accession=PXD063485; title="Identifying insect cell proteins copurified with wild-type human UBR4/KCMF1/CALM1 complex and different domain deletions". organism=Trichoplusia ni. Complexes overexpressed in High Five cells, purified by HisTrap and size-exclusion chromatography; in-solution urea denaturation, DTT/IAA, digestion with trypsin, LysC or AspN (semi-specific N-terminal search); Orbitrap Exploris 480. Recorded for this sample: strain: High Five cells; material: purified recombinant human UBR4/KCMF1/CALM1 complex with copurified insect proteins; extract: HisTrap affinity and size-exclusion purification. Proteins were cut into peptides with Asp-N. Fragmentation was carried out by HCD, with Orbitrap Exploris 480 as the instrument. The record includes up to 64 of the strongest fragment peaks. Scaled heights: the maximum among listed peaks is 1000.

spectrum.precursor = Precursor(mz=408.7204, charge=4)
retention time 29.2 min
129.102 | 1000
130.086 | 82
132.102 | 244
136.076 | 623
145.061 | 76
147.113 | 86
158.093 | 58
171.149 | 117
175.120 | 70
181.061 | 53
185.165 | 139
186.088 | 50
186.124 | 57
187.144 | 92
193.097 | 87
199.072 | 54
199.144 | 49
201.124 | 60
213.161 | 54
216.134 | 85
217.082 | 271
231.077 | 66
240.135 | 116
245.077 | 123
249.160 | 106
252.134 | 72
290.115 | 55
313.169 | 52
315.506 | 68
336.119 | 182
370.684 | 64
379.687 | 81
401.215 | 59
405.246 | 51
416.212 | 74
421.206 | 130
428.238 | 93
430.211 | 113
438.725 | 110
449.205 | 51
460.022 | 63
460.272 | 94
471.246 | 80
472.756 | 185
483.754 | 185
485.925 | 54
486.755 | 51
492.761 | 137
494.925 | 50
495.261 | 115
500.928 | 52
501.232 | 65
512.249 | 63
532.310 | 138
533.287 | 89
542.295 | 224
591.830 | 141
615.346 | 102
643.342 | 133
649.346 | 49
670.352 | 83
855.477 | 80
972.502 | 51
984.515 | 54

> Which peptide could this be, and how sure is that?
* DEKQKETIQSKNAL	firm

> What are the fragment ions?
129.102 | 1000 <unassigned>
130.086 | 82 <unassigned>
132.102 | 244 <y1+>
136.076 | 623 <unassigned>
145.061 | 76 <unassigned>
147.113 | 86 <unassigned>
158.093 | 58 <unassigned>
171.149 | 117 <unassigned>
175.120 | 70 <unassigned>
181.061 | 53 <unassigned>
185.165 | 139 <unassigned>
186.088 | 50 <unassigned>
186.124 | 57 <unassigned>
187.144 | 92 <unassigned>
193.097 | 87 <unassigned>
199.072 | 54 <unassigned>
199.144 | 49 <unassigned>
201.124 | 60 <unassigned>
213.161 | 54 <unassigned>
216.134 | 85 <unassigned>
217.082 | 271 <a2+>
231.077 | 66 <unassigned>
240.135 | 116 <unassigned>
245.077 | 123 <b2+>
249.160 | 106 <unassigned>
252.134 | 72 <unassigned>
290.115 | 55 <unassigned>
313.169 | 52 <unassigned>
315.506 | 68 <unassigned>
336.119 | 182 <unassigned>
370.684 | 64 <b6-H2O++>
379.687 | 81 <b6++>
401.215 | 59 <SKNA internal>
405.246 | 51 <unassigned>
416.212 | 74 <unassigned>
421.206 | 130 <b7-H2O++>
428.238 | 93 <unassigned>
430.211 | 113 <b7++>
438.725 | 110 <unassigned>
449.205 | 51 <unassigned>
460.022 | 63 <unassigned>
460.272 | 94 <unassigned>
471.246 | 80 <unassigned>
472.756 | 185 <unassigned>
483.754 | 185 <unassigned>
485.925 | 54 <unassigned>
486.755 | 51 <b8++>
492.761 | 137 <unassigned>
494.925 | 50 <unassigned>
495.261 | 115 <unassigned>
500.928 | 52 <b13+++>
501.232 | 65 <b4+>
512.249 | 63 <unassigned>
532.310 | 138 <y5+>
533.287 | 89 <unassigned>
542.295 | 224 <unassigned>
591.830 | 141 <unassigned>
615.346 | 102 <unassigned>
643.342 | 133 <y6-NH3+>
649.346 | 49 <b11-H2O++>
670.352 | 83 <unassigned>
855.477 | 80 <unassigned>
972.502 | 51 <b8+>
984.515 | 54 <unassigned>

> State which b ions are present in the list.
b2, b4, b6, b7, b8 and b13.

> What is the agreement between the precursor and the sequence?
By calculation the m/z is 408.7204, which means an error of -0.1 ppm.

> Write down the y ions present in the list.
y1 and y5.

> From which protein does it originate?
Heat shock 70 kDa protein cognate 4 (LOC113506423, A0A7E5WY23), residues 531 to 544 (shared; other genes: 2).